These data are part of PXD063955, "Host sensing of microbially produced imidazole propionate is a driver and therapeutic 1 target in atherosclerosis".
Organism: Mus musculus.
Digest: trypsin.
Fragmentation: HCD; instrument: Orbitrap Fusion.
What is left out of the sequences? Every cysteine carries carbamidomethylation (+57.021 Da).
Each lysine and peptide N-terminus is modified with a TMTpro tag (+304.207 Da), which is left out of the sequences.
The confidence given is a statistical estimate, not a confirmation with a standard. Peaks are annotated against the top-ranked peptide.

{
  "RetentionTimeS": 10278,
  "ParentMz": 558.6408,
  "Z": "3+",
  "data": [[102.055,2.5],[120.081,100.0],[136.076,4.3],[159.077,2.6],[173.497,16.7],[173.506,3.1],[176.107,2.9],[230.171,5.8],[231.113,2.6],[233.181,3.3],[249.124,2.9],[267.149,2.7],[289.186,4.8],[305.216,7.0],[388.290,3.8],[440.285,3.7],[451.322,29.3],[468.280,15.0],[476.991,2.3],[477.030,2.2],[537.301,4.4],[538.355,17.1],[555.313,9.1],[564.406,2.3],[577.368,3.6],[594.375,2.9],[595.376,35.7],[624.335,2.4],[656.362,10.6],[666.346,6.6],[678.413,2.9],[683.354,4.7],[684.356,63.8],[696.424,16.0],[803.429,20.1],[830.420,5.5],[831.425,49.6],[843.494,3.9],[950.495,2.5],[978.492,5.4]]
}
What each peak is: 102.055 immonium E, 120.081 immonium F, 136.076 immonium Y, 159.077 internal TG, 231.113 internal FT-H2O, 249.124 internal FT, 289.186 y3-H2O^2, 305.216 tag ion, 440.285 a1, 451.322 y1, 468.280 b1, 537.301 b2-H2O, 538.355 y2, 555.313 b2, 577.368 y3-H2O, 595.376 y3, 656.362 a3, 666.346 b3-H2O, 678.413 y4-H2O, 684.356 b3, 696.424 y4, 803.429 a4, 831.425 b4, 843.494 y5, 950.495 a5, 978.492 b5
Peptide matches:
* YSEFFTGSK	secure
Modifications: only the fixed ones
Molecular formula: C66[13C]14H118N12[15N]4O22
Theoretical neutral mass: 1672.8958 Da
Precursor error: +2.9 ppm
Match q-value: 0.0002
Protein match: 45 kDa calcium-binding protein (Sdf4, Q61112)
Position in protein: 341-349
Organism: Mus musculus
Neutral mass: 1672.901 Da
Order not shown by the fragments: none